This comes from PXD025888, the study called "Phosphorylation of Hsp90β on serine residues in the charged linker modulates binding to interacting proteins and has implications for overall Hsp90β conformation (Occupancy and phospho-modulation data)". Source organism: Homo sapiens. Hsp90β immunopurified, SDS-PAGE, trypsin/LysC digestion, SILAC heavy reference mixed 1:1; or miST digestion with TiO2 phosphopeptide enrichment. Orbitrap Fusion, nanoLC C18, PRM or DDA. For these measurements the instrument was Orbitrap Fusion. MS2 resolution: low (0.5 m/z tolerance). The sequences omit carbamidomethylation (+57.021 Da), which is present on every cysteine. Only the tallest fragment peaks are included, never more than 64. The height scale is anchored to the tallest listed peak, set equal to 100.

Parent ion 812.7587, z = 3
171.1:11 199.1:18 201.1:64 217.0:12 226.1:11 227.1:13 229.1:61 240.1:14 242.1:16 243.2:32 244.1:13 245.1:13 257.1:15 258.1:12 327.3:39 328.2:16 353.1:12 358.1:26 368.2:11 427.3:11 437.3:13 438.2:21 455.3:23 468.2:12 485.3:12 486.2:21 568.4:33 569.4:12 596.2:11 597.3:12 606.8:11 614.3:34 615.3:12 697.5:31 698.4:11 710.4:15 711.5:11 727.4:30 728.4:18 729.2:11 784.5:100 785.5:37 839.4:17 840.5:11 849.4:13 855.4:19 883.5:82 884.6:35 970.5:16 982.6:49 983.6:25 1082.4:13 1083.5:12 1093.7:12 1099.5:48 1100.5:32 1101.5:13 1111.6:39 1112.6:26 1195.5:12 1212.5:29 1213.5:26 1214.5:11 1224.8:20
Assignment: DLEQQLQDELLEVVSELQTAK(+8) [0.99]
Mods: a heavy SILAC label on K21 | Elemental formula: C98[13C]6H174N24[15N]2O40 | Calculated mass: 2435.2523 Da | Error: +0.8 ppm | Neutral mass: 2435.254 Da | Order taken from the database: D1-L2, A20-K21
Peak annotations: a2 201.1 | y2 226.1 | b2 229.1 | y3 327.3 | b3 358.1 | y4-H2O 437.3 | y4 455.3 | b4-H2O 468.2 | b4 486.2 | y5 568.4 | y5 iso1 569.4 | b5-H2O 596.2 | b5-NH3 597.3 | b10++ 606.8 | b5 614.3 | b5 iso1 615.3 | y6 697.5 | y6 iso1 698.4 | b6 727.4 | b6 iso1 728.4 | y7 784.5 | y7 iso1 785.5 | b7 855.4 | y8 883.5 | y8 iso1 884.6 | b8 970.5 | y9 982.6 | y9 iso1 983.6 | b9 1099.5 | b9 iso1 1100.5 | y10 1111.6 | y10 iso1 1112.6 | b10 1212.5 | b10 iso1 1213.5 | y11 1224.8